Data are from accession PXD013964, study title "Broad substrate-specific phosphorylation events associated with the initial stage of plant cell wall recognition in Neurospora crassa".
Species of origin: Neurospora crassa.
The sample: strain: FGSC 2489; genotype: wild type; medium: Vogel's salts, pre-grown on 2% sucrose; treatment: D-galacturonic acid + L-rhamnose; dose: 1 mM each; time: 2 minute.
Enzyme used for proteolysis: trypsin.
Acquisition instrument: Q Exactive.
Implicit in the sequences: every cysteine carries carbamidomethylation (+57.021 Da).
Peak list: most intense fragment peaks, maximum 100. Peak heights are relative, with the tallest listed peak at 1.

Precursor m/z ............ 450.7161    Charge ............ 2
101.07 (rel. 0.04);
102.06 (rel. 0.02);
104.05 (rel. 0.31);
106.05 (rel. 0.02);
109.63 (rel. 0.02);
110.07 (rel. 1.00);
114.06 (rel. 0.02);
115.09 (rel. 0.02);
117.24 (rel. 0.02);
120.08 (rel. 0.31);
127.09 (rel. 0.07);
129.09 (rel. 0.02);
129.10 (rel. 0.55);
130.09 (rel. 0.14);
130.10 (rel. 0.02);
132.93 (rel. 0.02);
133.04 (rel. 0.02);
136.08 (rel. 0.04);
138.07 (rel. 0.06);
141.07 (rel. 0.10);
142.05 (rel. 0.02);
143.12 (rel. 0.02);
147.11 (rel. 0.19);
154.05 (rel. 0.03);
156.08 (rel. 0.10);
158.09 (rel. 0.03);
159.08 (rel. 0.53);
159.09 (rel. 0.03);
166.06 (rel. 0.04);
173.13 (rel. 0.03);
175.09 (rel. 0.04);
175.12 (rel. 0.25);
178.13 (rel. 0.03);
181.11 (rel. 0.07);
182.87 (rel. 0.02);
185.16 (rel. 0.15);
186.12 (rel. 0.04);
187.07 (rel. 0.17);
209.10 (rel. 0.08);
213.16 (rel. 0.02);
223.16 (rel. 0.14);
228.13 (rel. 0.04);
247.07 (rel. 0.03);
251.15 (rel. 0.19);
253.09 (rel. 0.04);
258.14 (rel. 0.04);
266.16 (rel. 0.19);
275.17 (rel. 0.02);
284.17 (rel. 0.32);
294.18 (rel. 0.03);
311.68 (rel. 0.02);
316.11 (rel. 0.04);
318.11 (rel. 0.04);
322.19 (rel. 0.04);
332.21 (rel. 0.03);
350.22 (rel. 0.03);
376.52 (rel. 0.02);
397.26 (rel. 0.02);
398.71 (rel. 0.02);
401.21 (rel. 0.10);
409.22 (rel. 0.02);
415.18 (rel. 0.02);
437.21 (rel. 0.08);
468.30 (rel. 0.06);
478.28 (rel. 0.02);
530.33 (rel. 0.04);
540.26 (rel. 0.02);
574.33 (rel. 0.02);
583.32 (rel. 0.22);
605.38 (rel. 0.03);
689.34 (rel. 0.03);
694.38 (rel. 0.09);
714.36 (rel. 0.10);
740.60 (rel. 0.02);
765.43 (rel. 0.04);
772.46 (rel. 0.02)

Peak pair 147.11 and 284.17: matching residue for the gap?
For a gap of 137.06, the match is histidine (H), with residue mass 137.06.

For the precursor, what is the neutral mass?
The expression (m/z − 1.00728) × 2 evaluates to 899.418 Da.

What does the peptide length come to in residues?
Length: 8 residues.

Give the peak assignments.
mz,ion
104.05,Imm-M
110.07,Imm-H
129.10,y1-H2O
130.09,y1-NH3
147.11,y1
159.08,a2
187.07,b2
223.16,int. IH-CO
247.07,int. MD
251.15,int. IH
266.16,y2-H2O
284.17,y2
318.11,b3
322.19,int. AIH
397.26,y3
437.21,int. DAIH
468.30,y4
583.32,y5
714.36,y6

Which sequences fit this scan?
* DAMDAIHK (prob. 0.99)

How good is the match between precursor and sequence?
Calculation gives m/z 450.7158, hence an error of +0.6 ppm.

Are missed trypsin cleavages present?
No site was missed.

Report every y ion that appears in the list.
y1, y2, y3, y4, y5 and y6.